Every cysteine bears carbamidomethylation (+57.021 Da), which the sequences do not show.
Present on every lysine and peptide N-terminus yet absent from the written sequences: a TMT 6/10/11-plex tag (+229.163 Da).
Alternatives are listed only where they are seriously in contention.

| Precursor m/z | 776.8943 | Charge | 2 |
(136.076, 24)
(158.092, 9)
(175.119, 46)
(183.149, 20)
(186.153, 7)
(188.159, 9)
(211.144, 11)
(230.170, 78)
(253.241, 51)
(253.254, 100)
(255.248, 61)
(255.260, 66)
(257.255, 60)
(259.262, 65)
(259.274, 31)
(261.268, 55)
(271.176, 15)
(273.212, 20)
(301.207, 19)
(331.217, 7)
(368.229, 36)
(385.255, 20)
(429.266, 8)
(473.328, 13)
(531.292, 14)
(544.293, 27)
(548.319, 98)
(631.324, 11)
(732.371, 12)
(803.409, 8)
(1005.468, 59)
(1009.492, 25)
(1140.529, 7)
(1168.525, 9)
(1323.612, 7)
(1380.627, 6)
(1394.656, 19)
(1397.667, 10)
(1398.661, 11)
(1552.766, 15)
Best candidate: AQDSTASDYPLR - 0.99
PTMs: only the fixed ones; Theoretical neutral mass: 1551.7732 Da; Share of listed intensity explained: 47%; Precursor neutral mass: 1551.774 Da; Residues the ladder does not order: S7-D8, P10-L11
Assignments:
(136.076, 24) <Imm-Y>
(158.092, 9) <y1-NH3+>
(175.119, 46) <y1+>
(183.149, 20) <n/a>
(186.153, 7) <n/a>
(188.159, 9) <n/a>
(211.144, 11) <n/a>
(230.170, 78) <cleaved tag>
(253.241, 51) <n/a>
(253.254, 100) <n/a>
(255.248, 61) <n/a>
(255.260, 66) <n/a>
(257.255, 60) <n/a>
(259.262, 65) <n/a>
(259.274, 31) <n/a>
(261.268, 55) <n/a>
(271.176, 15) <y2-NH3+>
(273.212, 20) <a1+>
(301.207, 19) <b1+>
(331.217, 7) <n/a>
(368.229, 36) <y3-NH3+>
(385.255, 20) <y3+>
(429.266, 8) <b2+>
(473.328, 13) <n/a>
(531.292, 14) <y4-NH3+>
(544.293, 27) <b3+>
(548.319, 98) <y4+>
(631.324, 11) <b4+>
(732.371, 12) <b5+>
(803.409, 8) <b6+>
(1005.468, 59) <b8+>
(1009.492, 25) <y9+>
(1140.529, 7) <a9+>
(1168.525, 9) <b9+>
(1323.612, 7) <n/a>
(1380.627, 6) <n/a>
(1394.656, 19) <n/a>
(1397.667, 10) <n/a>
(1398.661, 11) <n/a>
(1552.766, 15) <n/a>

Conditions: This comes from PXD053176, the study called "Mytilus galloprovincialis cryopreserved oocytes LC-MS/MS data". organism=Mytilus galloprovincialis. Sample conditions: material: oocytes; multiplexed conditions: seawater control, DMSO 1.5 M, ethylene glycol 1.5 M, each cryoprotectant with flash freezing or monitored slow freezing; fraction: 1. Proteolytic enzyme: trypsin. Which instrument? LTQ Orbitrap Elite.